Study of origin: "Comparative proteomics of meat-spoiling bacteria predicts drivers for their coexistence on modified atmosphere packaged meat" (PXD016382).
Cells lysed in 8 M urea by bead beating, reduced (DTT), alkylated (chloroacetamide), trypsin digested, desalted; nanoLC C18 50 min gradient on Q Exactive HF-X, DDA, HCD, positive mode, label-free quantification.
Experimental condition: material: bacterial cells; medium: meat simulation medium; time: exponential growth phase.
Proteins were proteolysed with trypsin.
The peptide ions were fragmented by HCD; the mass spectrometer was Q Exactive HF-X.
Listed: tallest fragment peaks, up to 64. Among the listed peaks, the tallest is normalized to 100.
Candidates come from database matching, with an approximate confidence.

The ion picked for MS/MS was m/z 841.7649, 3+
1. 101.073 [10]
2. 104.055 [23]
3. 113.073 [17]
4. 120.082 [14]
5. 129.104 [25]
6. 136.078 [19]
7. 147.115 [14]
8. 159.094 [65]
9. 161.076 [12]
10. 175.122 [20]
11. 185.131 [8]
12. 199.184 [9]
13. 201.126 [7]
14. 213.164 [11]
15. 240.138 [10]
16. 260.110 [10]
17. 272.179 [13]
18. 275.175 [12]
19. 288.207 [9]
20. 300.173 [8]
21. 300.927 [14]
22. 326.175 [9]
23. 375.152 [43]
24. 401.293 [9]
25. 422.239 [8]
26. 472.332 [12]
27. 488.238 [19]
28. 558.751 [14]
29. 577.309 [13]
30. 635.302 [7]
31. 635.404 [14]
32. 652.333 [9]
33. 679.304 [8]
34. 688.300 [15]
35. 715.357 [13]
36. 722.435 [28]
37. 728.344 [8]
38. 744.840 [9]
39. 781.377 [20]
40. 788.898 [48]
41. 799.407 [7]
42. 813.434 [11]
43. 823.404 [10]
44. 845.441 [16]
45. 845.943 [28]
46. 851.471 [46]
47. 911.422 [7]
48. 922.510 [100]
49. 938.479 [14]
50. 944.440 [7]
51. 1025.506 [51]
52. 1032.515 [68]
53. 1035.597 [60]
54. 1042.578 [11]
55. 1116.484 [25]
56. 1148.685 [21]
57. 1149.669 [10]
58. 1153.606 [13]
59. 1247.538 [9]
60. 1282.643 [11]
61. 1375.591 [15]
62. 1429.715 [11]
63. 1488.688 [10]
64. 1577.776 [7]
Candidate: MVHNGIEYGDMQLIAESYALLR
ID confidence: 99%
Modified residues: none | Elemental formula: C111H175N29O34S2 | Monoisotopic mass: 2522.2298 Da | Precursor error: +17.1 ppm | Cleavages seen: 15 of 21 | Source protein: 6-phosphogluconate dehydrogenase, decarboxylating (gndA, A0AAW9K7Q2) | Protein positions: 185-206 | Protein's organism: Carnobacterium maltaromaticum | Order not shown by the fragments: M1-I6, G9-D10
Annotated peaks: {"y8": 922.51, "y9": 1035.60, "y7": 851.47, "y6": 722.44, "b10": 1116.48, "M immonium": 104.06, "y10": 1148.69, "b7": 781.38, "y1": 175.12, "Y immonium": 136.08, "b12++": 688.30, "b12": 1375.59, "y5": 635.40, "b10++": 558.75, "y4": 472.33, "Q immonium": 101.07, "b13": 1488.69, "y2": 288.21, "y3": 401.29, "b13++": 744.84, "b11": 1247.54, "b6": 652.33, "b12-H2O++": 679.30, "b6-NH3": 635.30, "b8": 944.44}